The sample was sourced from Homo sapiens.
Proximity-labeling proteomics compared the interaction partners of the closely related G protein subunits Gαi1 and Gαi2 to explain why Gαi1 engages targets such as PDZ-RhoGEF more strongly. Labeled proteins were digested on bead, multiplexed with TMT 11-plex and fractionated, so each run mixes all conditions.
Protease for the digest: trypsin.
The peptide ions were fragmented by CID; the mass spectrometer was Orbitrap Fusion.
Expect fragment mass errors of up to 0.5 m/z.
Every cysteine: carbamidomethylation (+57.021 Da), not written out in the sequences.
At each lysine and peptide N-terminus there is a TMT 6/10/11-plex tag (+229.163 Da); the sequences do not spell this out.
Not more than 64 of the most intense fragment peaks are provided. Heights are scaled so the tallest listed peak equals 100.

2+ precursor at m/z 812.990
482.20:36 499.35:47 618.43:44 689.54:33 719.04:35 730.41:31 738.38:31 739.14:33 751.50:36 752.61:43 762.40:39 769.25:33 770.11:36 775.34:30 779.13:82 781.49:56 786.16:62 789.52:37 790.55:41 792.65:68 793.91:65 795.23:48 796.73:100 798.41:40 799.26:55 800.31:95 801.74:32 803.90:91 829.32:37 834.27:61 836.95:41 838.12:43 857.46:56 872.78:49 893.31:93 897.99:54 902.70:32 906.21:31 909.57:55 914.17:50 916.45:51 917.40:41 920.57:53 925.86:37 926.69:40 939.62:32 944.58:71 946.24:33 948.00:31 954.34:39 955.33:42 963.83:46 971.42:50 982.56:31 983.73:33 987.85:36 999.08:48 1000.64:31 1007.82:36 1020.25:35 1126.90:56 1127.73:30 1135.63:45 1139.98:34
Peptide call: FLQAQPIVPVQR
Confidence in the match: very likely, 90%
Modified residues: only the fixed ones
Cleavages seen: 4 of 11
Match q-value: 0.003
Source protein: Circadian clock protein PASD1 (PASD1, Q8IV76)
Protein positions: 604-615
Organism: Homo sapiens
Measured neutral mass: 1623.965 Da
Labelled peaks:
499.35	y_4+
618.43	b_3+
689.54	b_4+
803.90	prec-H2O++
1007.82	y_9+
1135.63	y_10+